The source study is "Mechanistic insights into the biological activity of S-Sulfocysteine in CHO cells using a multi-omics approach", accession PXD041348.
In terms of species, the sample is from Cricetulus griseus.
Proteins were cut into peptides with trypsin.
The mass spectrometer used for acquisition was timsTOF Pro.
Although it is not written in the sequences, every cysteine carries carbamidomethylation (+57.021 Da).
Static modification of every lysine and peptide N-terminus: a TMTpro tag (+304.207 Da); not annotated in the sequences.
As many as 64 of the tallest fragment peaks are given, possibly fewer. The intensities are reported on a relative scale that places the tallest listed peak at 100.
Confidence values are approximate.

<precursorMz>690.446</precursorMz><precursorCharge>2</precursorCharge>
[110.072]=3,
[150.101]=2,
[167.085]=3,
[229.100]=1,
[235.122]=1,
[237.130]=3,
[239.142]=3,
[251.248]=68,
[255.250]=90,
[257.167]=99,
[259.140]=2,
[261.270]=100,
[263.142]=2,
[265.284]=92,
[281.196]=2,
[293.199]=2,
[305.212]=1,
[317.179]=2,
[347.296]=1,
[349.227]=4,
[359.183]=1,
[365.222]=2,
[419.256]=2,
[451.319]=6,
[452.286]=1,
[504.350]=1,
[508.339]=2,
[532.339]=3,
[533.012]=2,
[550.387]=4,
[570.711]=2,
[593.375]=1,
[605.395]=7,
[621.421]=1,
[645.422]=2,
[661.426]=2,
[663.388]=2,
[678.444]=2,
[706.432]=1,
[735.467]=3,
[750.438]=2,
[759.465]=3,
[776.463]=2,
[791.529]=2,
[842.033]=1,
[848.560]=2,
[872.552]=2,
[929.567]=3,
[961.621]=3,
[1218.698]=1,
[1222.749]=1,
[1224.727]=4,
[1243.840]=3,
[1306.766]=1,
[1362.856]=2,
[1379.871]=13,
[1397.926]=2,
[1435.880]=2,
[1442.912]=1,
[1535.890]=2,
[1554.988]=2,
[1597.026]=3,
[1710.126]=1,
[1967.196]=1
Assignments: 305.212 [intact tag], 419.256 [b(1)], 451.319 [y(1)], 504.350 [a(2)], 508.339 [y(2)], 532.339 [b(2)], 621.421 [y(3)], 645.422 [b(3)], 735.467 [y(4)], 759.465 [b(4)], 848.560 [y(5)], 872.552 [b(5)], 929.567 [b(6)], 961.621 [y(6)]
Candidate: NLINLGK [probable, 90%]
Molecular formula: C50[13C]14H112N12[15N]4O16; Share of listed intensity explained: 6%; Bond coverage: 6 of 6; Precursor neutral mass: 1378.877 Da